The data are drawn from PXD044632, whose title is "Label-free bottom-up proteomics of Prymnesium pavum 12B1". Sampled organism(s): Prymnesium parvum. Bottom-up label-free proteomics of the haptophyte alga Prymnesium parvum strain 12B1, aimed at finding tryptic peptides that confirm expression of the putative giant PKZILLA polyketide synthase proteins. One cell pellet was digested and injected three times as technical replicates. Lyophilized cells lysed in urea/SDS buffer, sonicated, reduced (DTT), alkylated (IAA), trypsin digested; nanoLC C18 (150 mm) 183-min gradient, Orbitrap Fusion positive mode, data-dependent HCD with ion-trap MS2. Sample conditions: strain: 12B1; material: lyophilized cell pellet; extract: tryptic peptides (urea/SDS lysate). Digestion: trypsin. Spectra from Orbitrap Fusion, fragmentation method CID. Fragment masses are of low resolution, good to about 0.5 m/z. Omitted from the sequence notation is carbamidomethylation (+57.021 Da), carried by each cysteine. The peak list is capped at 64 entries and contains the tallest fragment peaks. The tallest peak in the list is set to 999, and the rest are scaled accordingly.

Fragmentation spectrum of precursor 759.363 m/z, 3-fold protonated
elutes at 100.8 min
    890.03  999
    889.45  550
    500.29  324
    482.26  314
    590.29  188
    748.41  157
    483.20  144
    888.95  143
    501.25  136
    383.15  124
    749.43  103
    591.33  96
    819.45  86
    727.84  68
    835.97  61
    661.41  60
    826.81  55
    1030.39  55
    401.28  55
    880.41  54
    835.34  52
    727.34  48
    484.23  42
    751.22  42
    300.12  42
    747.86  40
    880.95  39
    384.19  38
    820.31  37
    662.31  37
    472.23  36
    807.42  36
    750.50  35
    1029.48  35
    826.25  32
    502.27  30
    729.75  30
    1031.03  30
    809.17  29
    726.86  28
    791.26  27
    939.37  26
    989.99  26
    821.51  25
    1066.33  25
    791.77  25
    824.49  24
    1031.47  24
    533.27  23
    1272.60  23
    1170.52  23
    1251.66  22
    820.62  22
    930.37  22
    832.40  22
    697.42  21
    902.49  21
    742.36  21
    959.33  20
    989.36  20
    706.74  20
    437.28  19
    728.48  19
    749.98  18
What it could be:
  AEVTVPVQSMNDWASAGSDLAK (confidence 90%)
Modified residues: none | Formula: C97H154N26O35S | Calculated mass: 2275.0791 Da | Cleavages seen: 9 of 21 | Protein match: EF-hand domain-containing protein (AB1Y20_013672, A0AB34IHZ3) | Protein positions: 589-610 | Organism: Prymnesium parvum | Order not shown by the fragments: A1-V3, P6-Q8, S9-W13, S18-K22
Ions assigned: b3 300.12 | b4-H2O 383.15 | b4-H2O M+1 384.19 | b4 401.28 | b5-H2O 482.26 | b5 500.29 | b5 M+1 501.25 | y5 533.27 | y6 590.29 | y6 M+1 591.33 | y7 661.41 | y14²⁺ 726.86 | y8 748.41 | b8-NH3 807.42 | y9 819.45 | y9 M+1 820.31 | b8 824.49 | y17²⁺ 888.95